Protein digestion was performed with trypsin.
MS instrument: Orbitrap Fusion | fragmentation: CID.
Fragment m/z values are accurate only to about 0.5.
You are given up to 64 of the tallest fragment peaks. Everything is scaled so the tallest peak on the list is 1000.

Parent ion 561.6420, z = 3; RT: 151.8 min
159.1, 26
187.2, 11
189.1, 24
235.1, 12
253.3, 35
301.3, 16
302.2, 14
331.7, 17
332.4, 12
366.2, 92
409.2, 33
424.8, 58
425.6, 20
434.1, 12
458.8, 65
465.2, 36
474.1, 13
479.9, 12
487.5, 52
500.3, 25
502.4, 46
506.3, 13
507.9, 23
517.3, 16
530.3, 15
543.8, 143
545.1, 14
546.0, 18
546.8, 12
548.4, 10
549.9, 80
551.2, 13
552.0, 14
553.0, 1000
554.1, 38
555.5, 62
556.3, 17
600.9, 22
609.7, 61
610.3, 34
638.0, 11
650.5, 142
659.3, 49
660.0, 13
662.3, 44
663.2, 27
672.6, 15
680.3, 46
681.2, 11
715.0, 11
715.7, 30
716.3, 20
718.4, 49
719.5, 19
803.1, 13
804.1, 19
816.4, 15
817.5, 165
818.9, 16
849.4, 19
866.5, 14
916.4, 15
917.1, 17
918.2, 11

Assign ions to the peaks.
y2: 253.3
y3: 366.2
y4: 465.2
y6: 680.3
b4: 718.4
b5: 817.5
b6²⁺: 502.4
b9²⁺: 659.3
y7-H2O²⁺: 424.8
b8-H2O²⁺: 600.9
b9-H2O²⁺: 650.5
imm(W): 159.1
y6 13C: 681.2
b4 13C: 719.5

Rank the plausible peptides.
(+229.16)-YLPDVWNTVLPH (near certain, 99%)

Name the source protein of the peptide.
Hect e3 ubiquitin (PAPYR_1163, A0ABQ8UUA3), residues 211 to 222.